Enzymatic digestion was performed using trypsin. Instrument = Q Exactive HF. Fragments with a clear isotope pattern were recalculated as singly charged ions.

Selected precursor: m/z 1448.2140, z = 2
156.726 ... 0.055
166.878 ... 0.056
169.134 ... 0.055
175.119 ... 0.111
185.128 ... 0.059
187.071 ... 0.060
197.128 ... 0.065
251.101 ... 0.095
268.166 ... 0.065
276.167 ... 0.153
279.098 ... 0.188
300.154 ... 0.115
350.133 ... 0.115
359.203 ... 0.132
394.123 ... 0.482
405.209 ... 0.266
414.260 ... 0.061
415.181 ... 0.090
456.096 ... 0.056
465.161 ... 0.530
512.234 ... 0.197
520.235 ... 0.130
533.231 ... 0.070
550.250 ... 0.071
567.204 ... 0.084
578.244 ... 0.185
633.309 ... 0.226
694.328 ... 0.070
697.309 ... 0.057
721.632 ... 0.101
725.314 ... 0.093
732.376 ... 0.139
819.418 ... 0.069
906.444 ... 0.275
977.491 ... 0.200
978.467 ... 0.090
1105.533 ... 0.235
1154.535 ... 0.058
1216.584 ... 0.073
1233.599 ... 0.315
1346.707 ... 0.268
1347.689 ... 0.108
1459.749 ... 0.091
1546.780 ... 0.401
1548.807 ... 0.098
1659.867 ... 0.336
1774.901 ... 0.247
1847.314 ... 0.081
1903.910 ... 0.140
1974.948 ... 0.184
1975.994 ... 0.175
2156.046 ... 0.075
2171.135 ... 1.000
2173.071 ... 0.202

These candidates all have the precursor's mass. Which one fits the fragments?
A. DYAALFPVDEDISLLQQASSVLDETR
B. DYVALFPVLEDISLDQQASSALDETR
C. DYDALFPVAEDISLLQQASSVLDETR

Chosen: C (DYDALFPVAEDISLLQQASSVLDETR). b and y ions matched to peaks: 18 for A, 6 for B and 22 for C.

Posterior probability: 99%
What each peak is:
- 175.119: y1
- 276.167: y2
- 405.209: y3
- 520.235: y4
- 633.309: y5
- 732.376: y6
- 819.418: y7
- 906.444: y8
- 977.491: y9
- 1105.533: y10
- 1233.599: y11
- 1346.707: y12
- 1459.749: y13
- 1546.780: y14
- 1659.867: y15
- 1774.901: y16
- 2171.135: y20
- 279.098: b2
- 394.123: b3
- 465.161: b4
- 578.244: b5
- 725.314: b6
- 1216.584: y11-NH3
- 251.101: a2
- 550.250: a5
- 169.134: PV-CO internal
- 185.128: AL internal
- 187.071: DA internal
- 197.128: PV internal
- 268.166: PVA internal
- 300.154: DAL internal
- 350.133: YDA internal
- 415.181: VAED internal
- 512.234: PVAED internal